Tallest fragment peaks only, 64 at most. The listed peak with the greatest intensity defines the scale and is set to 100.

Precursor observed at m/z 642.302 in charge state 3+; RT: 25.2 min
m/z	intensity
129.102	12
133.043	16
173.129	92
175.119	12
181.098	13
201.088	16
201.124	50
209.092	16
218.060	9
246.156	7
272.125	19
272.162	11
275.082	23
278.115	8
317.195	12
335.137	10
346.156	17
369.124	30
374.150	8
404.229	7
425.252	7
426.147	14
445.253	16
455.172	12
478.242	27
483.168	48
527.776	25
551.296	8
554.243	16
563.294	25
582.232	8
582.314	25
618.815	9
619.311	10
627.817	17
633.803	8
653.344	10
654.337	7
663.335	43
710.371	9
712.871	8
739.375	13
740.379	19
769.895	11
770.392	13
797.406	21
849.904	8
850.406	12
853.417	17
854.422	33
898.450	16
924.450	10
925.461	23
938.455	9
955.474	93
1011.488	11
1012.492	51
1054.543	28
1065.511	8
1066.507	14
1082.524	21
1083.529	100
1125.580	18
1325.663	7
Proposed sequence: EPC[+57.0215]GGVAEAVGTSQHQAAR
Chance of being right: 99%
PTMs: carbamidomethylation on C3
Formula: C77H125N27O29S
Share of listed intensity explained: 53%
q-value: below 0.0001
Precursor neutral mass: 1923.884 Da
Residues the ladder does not order: E1-P2
Assignments: 955.474 = y9; 483.168 = b5-18; 663.335 = y13(2+); 369.124 = b3-18; 1054.543 = y10; 478.242 = y9(2+); 582.314 = y5; 563.294 = y11(2+); 527.776 = y10(2+); 275.082 = C[+57.0215]GG internal; 797.406 = y7; 272.125 = AEA internal; 1125.580 = y11; 627.817 = y12(2+); 898.450 = y8; 133.043 = immonium C(cam); 209.092 = b2-18; 201.088 = AE internal; 445.253 = y4; 426.147 = b4-18; 770.392 = y16(2+) iso1; 317.195 = y3; 175.119 = y1; 850.406 = y17(2+) iso1; 769.895 = y16(2+); 619.311 = y12-18(2+) iso1; 710.371 = y6; 218.060 = C[+57.0215]G internal; 938.455 = y9-17; 618.815 = y12-18(2+); 849.904 = y17(2+); 712.871 = y14(2+); 374.150 = C[+57.0215]GGV internal; 582.232 = b6-18; 246.156 = y2; 1325.663 = y13
Probable second peptide in the scan: TVASANSTFSAAR [z=2] - 201.124 = b2; 272.162 = b3; 404.229 = y4; 551.296 = y5; 739.375 = y7; 853.417 = y8; 1011.488 = y10; 1082.524 = y11

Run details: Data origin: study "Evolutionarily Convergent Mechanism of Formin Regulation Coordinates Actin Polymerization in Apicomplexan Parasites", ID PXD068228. The material is from Toxoplasma gondii ME49. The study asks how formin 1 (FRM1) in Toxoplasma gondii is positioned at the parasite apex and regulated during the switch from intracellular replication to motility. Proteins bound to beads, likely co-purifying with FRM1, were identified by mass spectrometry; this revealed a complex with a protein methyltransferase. The sample: strain: ME49; extract: in-gel tryptic digest. The protease used was trypsin. Acquisition was done on Orbitrap Eclipse.